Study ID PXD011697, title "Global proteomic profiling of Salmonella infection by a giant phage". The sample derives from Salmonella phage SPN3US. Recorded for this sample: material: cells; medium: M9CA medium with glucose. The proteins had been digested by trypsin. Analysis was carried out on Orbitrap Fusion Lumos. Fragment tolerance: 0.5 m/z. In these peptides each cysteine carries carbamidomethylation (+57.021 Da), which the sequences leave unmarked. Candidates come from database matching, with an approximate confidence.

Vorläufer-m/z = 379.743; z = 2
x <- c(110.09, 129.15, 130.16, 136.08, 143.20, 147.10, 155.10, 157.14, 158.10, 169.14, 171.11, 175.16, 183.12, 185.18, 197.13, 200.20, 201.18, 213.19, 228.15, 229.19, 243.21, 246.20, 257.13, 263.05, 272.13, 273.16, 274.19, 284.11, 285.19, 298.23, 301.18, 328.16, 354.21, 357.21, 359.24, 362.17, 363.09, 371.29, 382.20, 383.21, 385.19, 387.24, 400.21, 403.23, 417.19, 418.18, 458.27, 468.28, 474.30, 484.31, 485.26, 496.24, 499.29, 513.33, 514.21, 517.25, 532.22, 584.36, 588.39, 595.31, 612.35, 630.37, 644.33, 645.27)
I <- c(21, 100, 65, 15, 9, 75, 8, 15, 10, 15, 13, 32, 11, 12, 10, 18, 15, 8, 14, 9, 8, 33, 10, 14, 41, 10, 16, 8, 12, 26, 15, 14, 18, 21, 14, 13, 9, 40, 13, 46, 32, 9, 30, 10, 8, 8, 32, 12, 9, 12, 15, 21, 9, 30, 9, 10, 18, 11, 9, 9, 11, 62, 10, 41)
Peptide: KGVDIVK
Confidence: 0.99
Runners-up: n/a
Modified residues: none
Intensity explained: 40%
Bond coverage: 5 of 6
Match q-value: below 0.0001
What each peak is:
- 129.15: y1-H2O
- 147.10: y1
- 169.14: b2-NH3
- 228.15: y2-H2O
- 246.20: y2
- 257.13: a3 or b5++
- 285.19: b3
- 359.24: y3
- 382.20: b4-H2O
- 383.21: b4-NH3
- 400.21: b4
- 474.30: y4
- 496.24: b5-NH3
- 513.33: b5
- 514.21: b5 isotope
- 595.31: b6-NH3
- 612.35: b6
- 630.37: y6